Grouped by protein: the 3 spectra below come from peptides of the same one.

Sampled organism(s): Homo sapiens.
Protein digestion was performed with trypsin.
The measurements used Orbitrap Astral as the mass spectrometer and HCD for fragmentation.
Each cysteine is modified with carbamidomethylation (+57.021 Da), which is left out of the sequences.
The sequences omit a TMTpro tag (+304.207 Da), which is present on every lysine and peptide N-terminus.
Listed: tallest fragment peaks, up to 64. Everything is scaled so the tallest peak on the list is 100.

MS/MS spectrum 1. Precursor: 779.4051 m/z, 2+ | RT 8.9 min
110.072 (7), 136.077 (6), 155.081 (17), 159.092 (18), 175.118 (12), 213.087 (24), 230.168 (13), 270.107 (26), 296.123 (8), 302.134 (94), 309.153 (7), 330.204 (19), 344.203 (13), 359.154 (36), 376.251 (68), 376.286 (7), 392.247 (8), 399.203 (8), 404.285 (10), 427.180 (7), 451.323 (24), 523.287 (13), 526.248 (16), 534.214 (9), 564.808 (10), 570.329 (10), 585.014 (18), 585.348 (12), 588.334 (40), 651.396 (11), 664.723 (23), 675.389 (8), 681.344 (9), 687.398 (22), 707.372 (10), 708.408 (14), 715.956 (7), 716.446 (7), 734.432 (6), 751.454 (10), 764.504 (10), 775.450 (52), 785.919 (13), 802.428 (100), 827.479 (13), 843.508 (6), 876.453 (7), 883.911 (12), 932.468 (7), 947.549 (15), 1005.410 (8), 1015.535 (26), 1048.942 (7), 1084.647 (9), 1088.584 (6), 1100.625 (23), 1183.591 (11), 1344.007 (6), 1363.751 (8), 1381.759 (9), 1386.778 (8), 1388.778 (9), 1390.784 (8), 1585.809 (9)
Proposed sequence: APDVDVNIAGPDA
Chance of being right: 0.99
Peak identities: 270.107 -> internal-GPD; 302.134 -> y3; 359.154 -> y4; 376.251 -> b1; 427.180 -> internal-PDVD; 526.248 -> internal-PDVDV; 588.334 -> b3; 687.398 -> b4; 802.428 -> b5; 1015.535 -> b7

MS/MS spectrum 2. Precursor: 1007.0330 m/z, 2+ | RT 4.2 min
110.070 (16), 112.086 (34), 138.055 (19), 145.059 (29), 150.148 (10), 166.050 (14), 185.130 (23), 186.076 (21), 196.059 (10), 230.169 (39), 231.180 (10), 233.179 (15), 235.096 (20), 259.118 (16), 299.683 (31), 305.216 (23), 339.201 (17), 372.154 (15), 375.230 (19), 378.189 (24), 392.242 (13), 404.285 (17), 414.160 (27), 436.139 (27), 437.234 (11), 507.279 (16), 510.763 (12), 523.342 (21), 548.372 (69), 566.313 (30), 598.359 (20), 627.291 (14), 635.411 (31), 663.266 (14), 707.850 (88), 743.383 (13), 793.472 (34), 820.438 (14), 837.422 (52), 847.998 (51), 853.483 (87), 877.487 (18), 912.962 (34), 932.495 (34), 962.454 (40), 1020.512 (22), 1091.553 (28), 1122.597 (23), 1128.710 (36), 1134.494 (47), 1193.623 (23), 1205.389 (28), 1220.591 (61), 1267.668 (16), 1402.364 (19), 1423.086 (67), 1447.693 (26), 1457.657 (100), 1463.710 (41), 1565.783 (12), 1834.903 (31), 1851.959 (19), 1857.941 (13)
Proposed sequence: SLEGEAEAEASSPK
Chance of being right: 0.99
Peak identities: 305.216 -> intact tag; 392.242 -> b1; 548.372 -> y2; 635.411 -> y3; 793.472 -> y5; 820.438 -> b5; 1020.512 -> b7; 1091.553 -> b8; 1122.597 -> y8; 1193.623 -> y9; 1220.591 -> b9; 1447.693 -> b12-H2O

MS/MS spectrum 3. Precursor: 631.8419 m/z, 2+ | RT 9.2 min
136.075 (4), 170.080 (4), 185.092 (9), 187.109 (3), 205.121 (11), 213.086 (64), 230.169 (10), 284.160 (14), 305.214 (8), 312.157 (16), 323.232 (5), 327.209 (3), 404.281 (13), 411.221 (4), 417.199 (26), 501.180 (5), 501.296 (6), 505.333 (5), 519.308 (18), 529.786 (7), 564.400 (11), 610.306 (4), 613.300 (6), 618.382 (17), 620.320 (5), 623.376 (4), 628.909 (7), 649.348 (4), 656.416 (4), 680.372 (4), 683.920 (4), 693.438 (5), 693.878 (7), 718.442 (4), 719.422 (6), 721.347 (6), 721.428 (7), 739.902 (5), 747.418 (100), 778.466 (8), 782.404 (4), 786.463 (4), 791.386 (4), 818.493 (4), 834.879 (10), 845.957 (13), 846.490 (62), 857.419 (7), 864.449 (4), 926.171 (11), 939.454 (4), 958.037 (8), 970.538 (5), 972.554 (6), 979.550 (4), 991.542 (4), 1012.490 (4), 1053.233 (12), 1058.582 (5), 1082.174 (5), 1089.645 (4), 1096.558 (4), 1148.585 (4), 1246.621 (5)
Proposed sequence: VDVEVPDVS
Chance of being right: 0.98
Peak identities: 185.092 -> internal-PD-CO; 187.109 -> y2-H2O; 205.121 -> y2; 213.086 -> internal-PD; 305.214 -> intact tag; 312.157 -> internal-VPD; 404.281 -> b1; 411.221 -> internal-VPDV; 417.199 -> y4; 501.296 -> b2-H2O; 519.308 -> b2; 618.382 -> b3; 719.422 -> a4; 747.418 -> b4; 818.493 -> a5; 846.490 -> b5; 1058.582 -> b7

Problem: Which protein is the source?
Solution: Neuroblast differentiation-associated protein AHNAK (AHNAK, Q09666).